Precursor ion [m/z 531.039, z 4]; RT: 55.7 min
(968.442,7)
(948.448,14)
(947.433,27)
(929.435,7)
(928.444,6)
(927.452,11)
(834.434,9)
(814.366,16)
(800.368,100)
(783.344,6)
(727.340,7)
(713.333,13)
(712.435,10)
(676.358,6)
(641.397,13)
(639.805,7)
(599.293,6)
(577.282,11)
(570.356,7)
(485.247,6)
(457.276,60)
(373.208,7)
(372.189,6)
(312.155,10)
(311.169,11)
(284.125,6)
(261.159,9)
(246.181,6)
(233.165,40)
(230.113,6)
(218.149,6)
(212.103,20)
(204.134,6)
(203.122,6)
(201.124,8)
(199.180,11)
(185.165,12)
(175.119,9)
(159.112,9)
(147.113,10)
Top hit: QTAAQENKNPVDLAAIPNVK (confidence 0.90)
Matched intensity: 33% | Source protein: Glucosyltransferase-S (gtfD, P49331) | Location: 156-175 | Organism: Streptococcus mutans | Neutral mass: 2120.127 Da
Matched peaks:
147.113  y1+
246.181  y2+
457.276  y4+
570.356  y5+
641.397  y6+
712.435  y7+
230.113  b2+
372.189  b4+
212.103  b2-H2O+
284.125  b3-NH3+
968.442  b9-NH3+
639.805  b12-H2O++
311.169  int. NPV
312.155  int. PVD
Another precursor seems to contribute: LFSNNYFR, 2+, precursor 530.76. Ions: y1+ 175.119, b2+ 261.159, y3+ 485.247, y4+ 599.293, y5+ 713.333, y6+ 800.368, y7+ 947.433

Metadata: The biological source of the sample is Streptococcus mutans serotype C. Sample conditions: material: cytoplasmic membrane; medium: Terleckyj defined medium; genotype: srtA deletion. Proteins were subjected to digestion with trypsin. Data acquired on Q Exactive HF.